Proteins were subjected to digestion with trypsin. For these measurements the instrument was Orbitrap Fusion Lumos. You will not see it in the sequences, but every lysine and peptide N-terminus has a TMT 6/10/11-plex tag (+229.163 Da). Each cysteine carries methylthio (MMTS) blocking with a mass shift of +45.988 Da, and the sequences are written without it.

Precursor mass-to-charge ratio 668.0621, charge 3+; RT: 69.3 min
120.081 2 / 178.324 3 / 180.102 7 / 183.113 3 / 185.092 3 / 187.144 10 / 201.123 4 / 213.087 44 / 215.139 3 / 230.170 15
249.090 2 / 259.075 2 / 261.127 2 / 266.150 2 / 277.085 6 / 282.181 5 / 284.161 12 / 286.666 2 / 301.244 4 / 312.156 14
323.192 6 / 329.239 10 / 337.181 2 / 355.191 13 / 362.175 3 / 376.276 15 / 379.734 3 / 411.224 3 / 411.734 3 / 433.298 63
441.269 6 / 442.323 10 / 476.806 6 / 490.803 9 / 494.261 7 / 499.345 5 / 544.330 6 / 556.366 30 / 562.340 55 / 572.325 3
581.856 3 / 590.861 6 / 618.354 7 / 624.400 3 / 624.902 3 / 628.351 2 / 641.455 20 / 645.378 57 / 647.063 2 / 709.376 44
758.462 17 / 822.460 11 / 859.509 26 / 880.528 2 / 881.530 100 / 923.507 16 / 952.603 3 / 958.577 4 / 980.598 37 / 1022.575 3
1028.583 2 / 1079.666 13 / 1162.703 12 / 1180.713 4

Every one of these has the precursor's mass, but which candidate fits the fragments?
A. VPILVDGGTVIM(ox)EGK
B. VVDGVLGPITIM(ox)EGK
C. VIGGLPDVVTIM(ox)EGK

C, VIGGLPDVVTIM(ox)EGK. Tally of matched b and y ions: 11 for A, 11 for B and 17 for C.

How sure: confident, 99%
Peak labels: internal VT-H2O at 183.113 | internal PD-CO at 185.092 | internal TI-CO at 187.144 | internal VT at 201.123 | internal PD at 213.087 | internal TI at 215.139 | cleaved tag at 230.170 | internal M(ox)E-CO at 249.090 | internal M(ox)E-H2O at 259.075 | internal IM(ox) at 261.127 | internal M(ox)E at 277.085 | a1 at 301.244 | internal PDV at 312.156 | y4-CH4SO^2 at 323.192 | b1 at 329.239 | y4^2 at 355.191 | internal TIM(ox) at 362.175 | y1 at 376.276 | y5-CH4SO^2 at 379.734 | internal PDVV at 411.224 | y5^2 at 411.734 | y2 at 433.298 | b2 at 442.323 | b3 at 499.345 | y3-H2O at 544.330 | b4 at 556.366 | y3 at 562.340 | y4-CH4SO at 645.378 | y4 at 709.376 | y5-CH4SO at 758.462 | y5 at 822.460 | y6-CH4SO at 859.509 | b7 at 881.530 | y6 at 923.507 | a8 at 952.603 | y7-CH4SO at 958.577 | b8 at 980.598 | y7 at 1022.575 | b9 at 1079.666 | b10-H2O at 1162.703 | b10 at 1180.713